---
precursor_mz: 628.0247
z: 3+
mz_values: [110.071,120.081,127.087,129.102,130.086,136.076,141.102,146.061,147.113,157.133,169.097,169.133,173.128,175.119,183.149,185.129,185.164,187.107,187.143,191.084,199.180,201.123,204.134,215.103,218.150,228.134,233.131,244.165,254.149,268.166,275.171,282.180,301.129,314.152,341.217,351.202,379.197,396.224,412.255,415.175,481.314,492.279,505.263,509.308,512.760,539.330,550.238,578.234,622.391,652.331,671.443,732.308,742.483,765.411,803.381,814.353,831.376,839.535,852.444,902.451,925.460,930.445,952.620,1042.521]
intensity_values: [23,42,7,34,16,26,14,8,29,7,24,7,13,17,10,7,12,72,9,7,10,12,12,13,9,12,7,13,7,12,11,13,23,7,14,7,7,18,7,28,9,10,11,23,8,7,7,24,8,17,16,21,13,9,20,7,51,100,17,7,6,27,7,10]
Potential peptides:
* YHNYPGVVLPALNLLAK, probability 99%
Mods: none
Formula: C90H140N22O22
Precursor mass error: +0.5 ppm
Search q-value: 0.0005
Neutral mass: 1881.052 Da
Identified fragments: y8 = 839.535, b7 = 831.376, y1-H2O = 129.102, y1 = 147.113, b3 = 415.175, b8 = 930.445, immonium Y = 136.076, b4 = 578.234, internal PA = 169.097, immonium H = 110.071, internal PALNL = 509.308, b2 = 301.129, b6 = 732.308, a7 = 803.381, internal PALN = 396.224, y1-NH3 = 130.086, y6 = 671.443, internal LNL = 341.217, internal PA-CO = 141.102, y7 = 742.483, internal LPA = 282.180, internal LN = 228.134, y2-NH3 = 201.123, y2 = 218.150, internal PALNLL = 622.391, internal AL-CO = 157.133, internal ALNL = 412.255, internal AL = 185.129, y9 = 952.620, a4 = 550.238, a8 = 902.451, internal PGV = 254.149, b7-NH3 = 814.353

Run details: Organisms in this study: Spodoptera frugiperda and Trichoplusia ni. The sample: strain: Sf21; material: cells; extract: tryptic peptides, high pH reversed-phase prefractionated; method: MaxQuant Andromeda peak list, HCD FTMS. Proteins were subjected to digestion with trypsin. Multiply charged fragments may be listed at their singly charged m/z, since the data were charge-deconvoluted.